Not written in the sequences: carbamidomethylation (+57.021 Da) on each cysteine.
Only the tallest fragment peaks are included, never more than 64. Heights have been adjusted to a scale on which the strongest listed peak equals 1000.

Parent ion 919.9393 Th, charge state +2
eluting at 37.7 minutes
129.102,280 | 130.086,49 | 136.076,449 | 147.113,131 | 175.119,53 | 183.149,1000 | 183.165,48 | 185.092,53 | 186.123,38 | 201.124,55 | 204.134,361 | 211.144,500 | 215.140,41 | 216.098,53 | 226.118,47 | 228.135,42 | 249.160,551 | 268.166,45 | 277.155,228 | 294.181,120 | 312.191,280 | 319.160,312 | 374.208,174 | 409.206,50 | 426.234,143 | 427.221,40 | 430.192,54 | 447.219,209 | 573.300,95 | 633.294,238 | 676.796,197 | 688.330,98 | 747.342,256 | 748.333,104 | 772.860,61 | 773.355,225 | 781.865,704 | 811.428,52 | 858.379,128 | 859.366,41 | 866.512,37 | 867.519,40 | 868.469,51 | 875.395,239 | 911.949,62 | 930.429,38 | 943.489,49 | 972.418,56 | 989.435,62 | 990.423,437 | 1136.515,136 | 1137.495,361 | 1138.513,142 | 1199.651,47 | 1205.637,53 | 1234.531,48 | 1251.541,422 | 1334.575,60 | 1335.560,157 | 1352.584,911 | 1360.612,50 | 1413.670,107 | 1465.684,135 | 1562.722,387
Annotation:
* 129.102 = y1-H2O
* 130.086 = y1-NH3
* 136.076 = imm. Y
* 147.113 = y1
* 183.149 = LP-CO internal
* 186.123 = y2-H2O
* 204.134 = y2
* 211.144 = LP internal
* 215.140 = IT internal
* 216.098 = TN internal
* 249.160 = a2
* 277.155 = b2
* 294.181 = PIT-H2O internal
* 312.191 = PIT internal
* 319.160 = y3
* 374.208 = b3
* 426.234 = PITN internal
* 430.192 = y4-NH3
* 447.219 = y4
* 573.300 = PITNF internal
* 633.294 = y5
* 676.796 = y11 2+
* 688.330 = PITNFN[Deamidated] internal
* 747.342 = y6
* 772.860 = y13-H2O 2+
* 773.355 = y13-NH3 2+
* 781.865 = y13 2+
* 858.379 = y7-NH3
* 875.395 = y7
* 972.418 = y8-H2O
* 990.423 = y8
* 1137.495 = y9
* 1251.541 = y10
* 1334.575 = y11-H2O
* 1335.560 = y11-NH3
* 1352.584 = y11
* 1562.722 = y13
Ranked matches: {"YLPITNFN[Deamidated]QNWQDGK": 0.95}
Calculated monoisotopic mass: 1837.8635 Da; Precursor mass error: +0.3 ppm; Explained intensity: 86%; Bond coverage: 13 of 14; From protein: Filamin-B (FLNB, O75369)

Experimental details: The specimen is from Homo sapiens. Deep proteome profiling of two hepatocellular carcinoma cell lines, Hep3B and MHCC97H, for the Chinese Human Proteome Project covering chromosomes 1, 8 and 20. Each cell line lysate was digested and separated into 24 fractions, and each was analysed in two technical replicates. Conditions of this sample: run type: fraction series; strain: Hep3B; material: cells; health: hepatocellular carcinoma; method: Q Exactive, data-dependent LC-MS/MS; fraction: fraction 10. The fragmentation method was HCD.